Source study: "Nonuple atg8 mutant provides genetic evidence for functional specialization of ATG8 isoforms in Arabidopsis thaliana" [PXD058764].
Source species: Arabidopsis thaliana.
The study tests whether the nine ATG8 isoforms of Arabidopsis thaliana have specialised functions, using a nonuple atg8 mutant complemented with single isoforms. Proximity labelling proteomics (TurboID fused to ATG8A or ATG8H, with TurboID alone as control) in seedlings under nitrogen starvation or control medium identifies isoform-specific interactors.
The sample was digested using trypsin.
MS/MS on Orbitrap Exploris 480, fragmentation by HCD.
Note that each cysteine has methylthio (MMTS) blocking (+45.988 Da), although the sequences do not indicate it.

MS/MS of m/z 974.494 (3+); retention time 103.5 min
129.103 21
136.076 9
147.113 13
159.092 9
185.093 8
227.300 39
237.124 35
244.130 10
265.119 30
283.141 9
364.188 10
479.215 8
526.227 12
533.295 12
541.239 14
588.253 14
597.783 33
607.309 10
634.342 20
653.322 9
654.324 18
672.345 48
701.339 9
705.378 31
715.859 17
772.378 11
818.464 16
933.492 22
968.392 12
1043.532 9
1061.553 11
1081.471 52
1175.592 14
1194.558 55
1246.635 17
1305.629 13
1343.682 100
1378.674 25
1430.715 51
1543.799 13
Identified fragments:
* 147.11 = y1
* 533.30 = y5
* 634.34 = y6
* 705.38 = y7
* 818.46 = y8
* 933.49 = y9
* 1061.55 = y10
* 1175.59 = y11
* 1246.64 = y12
* 1343.68 = y13
* 672.35 = y13^2
* 1430.72 = y14
* 715.86 = y14^2
* 1543.80 = y15
* 265.12 = b2
* 364.19 = b3
* 479.22 = b4
* 607.31 = b5
* 968.39 = b8
* 1081.47 = b9
* 541.24 = b9^2
* 1194.56 = b10
* 597.78 = b10^2
* 654.32 = b11^2
* 1378.67 = b12
* 129.10 = y1-18
* 1043.53 = y10-18
* 237.12 = a2
* 185.09 = int(SP)
* 244.13 = int(DK)
* 283.14 = int(PAN)
* 526.23 = int(PANQD)
* 588.25 = int(PN(deam)CII)
* 701.34 = int(PN(deam)CIIL)
* 136.08 = immonium Y
Peptide matches:
1) TYVDKPN(deam)CIILAISPANQDIATSDAIK | very likely
Mods: deamidation on N7 | Chemical formula: C127H209N31O43S2 | Calculated mass: 2920.4562 Da | Backbone bonds with an ion: 20 of 26 | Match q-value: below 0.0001 | Measured neutral mass: 2920.460 Da | Order taken from the database: T1-Y2, P6-C8, S23-I26